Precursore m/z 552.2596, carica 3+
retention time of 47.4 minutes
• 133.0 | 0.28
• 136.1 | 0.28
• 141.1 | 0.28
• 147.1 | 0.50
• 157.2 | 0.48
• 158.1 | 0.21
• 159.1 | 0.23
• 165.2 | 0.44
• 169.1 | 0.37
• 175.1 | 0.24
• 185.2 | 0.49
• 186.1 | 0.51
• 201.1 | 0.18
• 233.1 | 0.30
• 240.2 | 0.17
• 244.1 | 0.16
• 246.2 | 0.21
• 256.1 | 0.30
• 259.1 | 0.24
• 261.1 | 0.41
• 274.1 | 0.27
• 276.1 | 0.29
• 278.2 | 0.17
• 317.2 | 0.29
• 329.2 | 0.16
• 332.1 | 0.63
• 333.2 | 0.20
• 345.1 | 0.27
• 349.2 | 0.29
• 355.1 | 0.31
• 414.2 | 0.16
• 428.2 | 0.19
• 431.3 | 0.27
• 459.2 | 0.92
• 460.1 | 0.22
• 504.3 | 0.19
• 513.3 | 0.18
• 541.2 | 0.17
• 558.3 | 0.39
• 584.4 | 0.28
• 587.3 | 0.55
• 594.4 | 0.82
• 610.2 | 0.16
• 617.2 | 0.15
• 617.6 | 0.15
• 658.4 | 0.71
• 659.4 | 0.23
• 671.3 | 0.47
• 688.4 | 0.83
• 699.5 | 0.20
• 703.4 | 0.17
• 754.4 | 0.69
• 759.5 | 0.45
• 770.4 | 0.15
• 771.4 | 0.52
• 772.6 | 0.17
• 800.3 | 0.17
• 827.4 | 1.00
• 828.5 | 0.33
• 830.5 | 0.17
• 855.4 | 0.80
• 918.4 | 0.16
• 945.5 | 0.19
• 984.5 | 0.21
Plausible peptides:
- ANEKDIETC[+57.0215]YNAVK (99%)
Modified residues: carbamidomethylation on C9
Matched intensity: 30%
Bond coverage: 10 of 13
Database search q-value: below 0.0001
From protein: 2-isopropylmalate synthase (AB1Y20_001976, A0AB34J9P6)
Protein positions: 607-620
Species: Prymnesium parvum
Neutral mass: 1653.757 Da
Stretches of unproven order: A1-N2, E3-D5
Fragment assignments: 136.1 -> immonium Y, 147.1 -> y1, 169.1 -> b2-NH3, 186.1 -> b2, 246.2 -> y2, 317.2 -> y3, 414.2 -> y4-NH3, 428.2 -> y7 2+, 431.3 -> y4, 541.2 -> b5-NH3, 558.3 -> b5, 594.4 -> y5, 671.3 -> b6 or y11 2+, 754.4 -> y6, 800.3 -> b7, 855.4 -> y7, 984.5 -> y8

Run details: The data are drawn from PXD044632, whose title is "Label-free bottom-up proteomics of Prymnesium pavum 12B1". Source organism: Prymnesium parvum. Recorded for this sample: strain: 12B1; material: lyophilized cell pellet; extract: tryptic peptides (urea/SDS lysate). The protease here was trypsin. The spectra come from Orbitrap Fusion, and fragmentation was by HCD. Low-resolution MS/MS; allow 0.5 m/z on fragment masses.